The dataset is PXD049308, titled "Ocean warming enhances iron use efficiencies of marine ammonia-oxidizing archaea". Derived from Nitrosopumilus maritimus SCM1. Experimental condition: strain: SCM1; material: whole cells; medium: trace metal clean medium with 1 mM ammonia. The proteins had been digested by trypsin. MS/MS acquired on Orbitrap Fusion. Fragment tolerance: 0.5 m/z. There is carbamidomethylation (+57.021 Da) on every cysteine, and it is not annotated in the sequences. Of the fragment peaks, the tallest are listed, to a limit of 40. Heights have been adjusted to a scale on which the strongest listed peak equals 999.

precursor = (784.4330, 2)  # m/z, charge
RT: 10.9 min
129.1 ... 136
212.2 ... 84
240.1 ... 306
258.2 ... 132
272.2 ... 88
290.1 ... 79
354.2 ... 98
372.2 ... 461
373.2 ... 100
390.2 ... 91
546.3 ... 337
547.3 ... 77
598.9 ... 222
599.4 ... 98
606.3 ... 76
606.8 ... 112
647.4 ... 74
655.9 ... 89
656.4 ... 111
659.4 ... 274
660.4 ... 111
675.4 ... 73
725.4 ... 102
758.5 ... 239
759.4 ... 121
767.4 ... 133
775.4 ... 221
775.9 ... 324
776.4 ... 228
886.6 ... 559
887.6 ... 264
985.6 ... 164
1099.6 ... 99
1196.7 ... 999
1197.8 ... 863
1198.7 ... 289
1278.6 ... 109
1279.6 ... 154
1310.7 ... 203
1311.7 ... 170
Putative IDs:
1. EKNPNVQVIGVQSR: 0.99
Modified residues: none | Monoisotopic mass: 1566.8478 Da | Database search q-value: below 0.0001 | Protein: threonine ammonia-lyase (Nmar_0848, A9A5N3) | Position in protein: 192-205 | Taxon: Nitrosopumilus maritimus | Order taken from the database: E1-K2, G10-V11, Q12-R14
Explained peaks: b2-18 = 240.1 | b2 = 258.2 | b3-18 = 354.2 | b3 = 372.2 | y3 = 390.2 | y5 = 546.3 | y5 iso1 = 547.3 | y11^2 = 598.9 | y12^2 = 656.4 | y6 = 659.4 | y6 iso1 = 660.4 | y7 = 758.5 | y7 iso1 = 759.4 | parent-18^2 = 775.9 | y8 = 886.6 | y8 iso1 = 887.6 | y9 = 985.6 | y10 = 1099.6 | y11 = 1196.7 | y11 iso1 = 1197.8 | y12 = 1310.7 | y12 iso1 = 1311.7